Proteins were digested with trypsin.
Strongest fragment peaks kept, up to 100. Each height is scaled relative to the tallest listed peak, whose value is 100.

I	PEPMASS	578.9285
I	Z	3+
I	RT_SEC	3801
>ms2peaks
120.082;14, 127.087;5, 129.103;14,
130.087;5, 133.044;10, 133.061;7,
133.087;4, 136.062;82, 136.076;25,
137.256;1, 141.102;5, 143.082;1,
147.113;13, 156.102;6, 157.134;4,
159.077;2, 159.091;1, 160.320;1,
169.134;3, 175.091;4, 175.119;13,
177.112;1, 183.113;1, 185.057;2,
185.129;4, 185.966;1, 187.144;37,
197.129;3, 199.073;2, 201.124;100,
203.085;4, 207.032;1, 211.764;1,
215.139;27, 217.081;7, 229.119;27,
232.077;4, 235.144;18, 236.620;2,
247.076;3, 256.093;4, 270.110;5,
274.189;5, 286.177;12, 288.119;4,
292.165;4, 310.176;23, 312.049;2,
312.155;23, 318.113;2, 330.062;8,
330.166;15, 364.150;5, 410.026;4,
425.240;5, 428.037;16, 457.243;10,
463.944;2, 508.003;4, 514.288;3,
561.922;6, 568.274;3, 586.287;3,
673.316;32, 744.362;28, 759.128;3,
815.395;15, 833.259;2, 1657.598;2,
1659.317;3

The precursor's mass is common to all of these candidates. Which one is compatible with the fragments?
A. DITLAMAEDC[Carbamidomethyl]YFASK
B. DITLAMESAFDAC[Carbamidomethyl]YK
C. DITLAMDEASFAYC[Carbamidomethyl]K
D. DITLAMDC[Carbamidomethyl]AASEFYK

Best fit: D

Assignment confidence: very strong, 99%
Assignments:
F immonium 120.082
y1-H2O+ 129.103
y1-NH3+ 130.087
C(cam) immonium 133.044
Y immonium 136.076
internal-AA 143.082
y1+ 147.113
internal-LA-CO 157.134
internal-AS 159.077
internal-AM-CO 175.091
internal-LA 185.129
internal-IT-CO 187.144
internal-IT-H2O 197.129
internal-SE-H2O 199.073
a2+ 201.124
internal-AM 203.085
internal-IT 215.139
internal-SE 217.081
b2+ 229.119
internal-C[Carbamidomethyl]A 232.077
internal-MD 247.076
internal-ASE-H2O 270.110
internal-TLA 286.177
internal-ASE 288.119
y2-H2O+ 292.165
y2+ 310.176
b3-H2O+ 312.155
internal-AMD 318.113
b3+ 330.166
internal-SEF 364.150
b4-H2O+ 425.240
y3+ 457.243
b5+ 514.288
y4-H2O+ 568.274
y4+ 586.287
y5+ 673.316
y6+ 744.362
y7+ 815.395